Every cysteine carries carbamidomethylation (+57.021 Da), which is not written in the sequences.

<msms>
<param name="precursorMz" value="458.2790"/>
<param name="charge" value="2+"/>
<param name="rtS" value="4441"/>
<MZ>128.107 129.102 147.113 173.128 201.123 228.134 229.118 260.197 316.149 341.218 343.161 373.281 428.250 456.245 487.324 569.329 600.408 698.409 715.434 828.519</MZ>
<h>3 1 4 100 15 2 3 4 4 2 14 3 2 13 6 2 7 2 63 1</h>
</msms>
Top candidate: SIDINLLK
Confidence: 0.99
Explained intensity: 97%
Cleavages seen: 7 of 7
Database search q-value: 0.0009
Protein's organism: Bacteroides intestinalis
Precursor neutral mass: 914.543 Da
Residues whose order the peaks leave open: none
Peak labels: 129.102 is y1-H2O, 147.113 is y1, 173.128 is a2, 201.123 is b2, 228.134 is int(IN), 229.118 is int(ID), 260.197 is y2, 316.149 is b3, 341.218 is int(INL), 343.161 is int(DIN), 373.281 is y3, 456.245 is int(IDIN), 487.324 is y4, 600.408 is y5, 698.409 is y6-NH3, 715.434 is y6, 828.519 is y7

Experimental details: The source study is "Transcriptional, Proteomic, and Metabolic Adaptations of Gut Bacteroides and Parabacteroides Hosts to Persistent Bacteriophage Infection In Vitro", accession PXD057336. For digestion, trypsin was used. MS2 spectra: HCD, acquired on Orbitrap Exploris 480.